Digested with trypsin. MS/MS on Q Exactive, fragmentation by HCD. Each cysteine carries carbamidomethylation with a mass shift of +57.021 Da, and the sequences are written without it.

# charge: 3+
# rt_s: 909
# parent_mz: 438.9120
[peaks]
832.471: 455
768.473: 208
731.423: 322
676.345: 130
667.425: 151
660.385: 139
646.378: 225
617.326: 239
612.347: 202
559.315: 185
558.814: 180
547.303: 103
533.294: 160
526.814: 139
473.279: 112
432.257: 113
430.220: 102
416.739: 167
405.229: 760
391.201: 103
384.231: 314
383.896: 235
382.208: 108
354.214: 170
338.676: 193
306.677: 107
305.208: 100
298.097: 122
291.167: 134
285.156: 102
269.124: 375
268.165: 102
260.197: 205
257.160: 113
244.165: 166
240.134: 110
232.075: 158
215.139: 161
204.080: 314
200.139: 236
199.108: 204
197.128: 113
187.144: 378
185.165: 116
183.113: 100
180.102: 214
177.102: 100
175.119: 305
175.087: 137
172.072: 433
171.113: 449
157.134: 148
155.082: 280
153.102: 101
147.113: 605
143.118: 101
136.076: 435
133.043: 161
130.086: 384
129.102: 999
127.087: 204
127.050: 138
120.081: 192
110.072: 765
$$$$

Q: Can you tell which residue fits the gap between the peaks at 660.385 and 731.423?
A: Difference 71.038, in line with alanine (A) (residue mass 71.037).

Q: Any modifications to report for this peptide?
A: Yes, list oxidation on M11.

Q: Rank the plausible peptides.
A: TPGNITAIRPM[Oxidation]K (0.99)

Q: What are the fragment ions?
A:
129.102 y1-18
130.086 y1-17
147.113 y1
171.113 a2
199.108 b2
269.124 PGN internal
285.156 GNI internal
382.208 PGNI internal
391.201 y3
405.229 y11(3+)
416.739 y7(2+)
473.279 y8(2+)
526.814 y10-64(2+)
547.303 y4
558.814 y10(2+)
559.315 y10(2+)+i
660.385 y5
667.425 y6-64
731.423 y6
768.473 y7-64
832.471 y7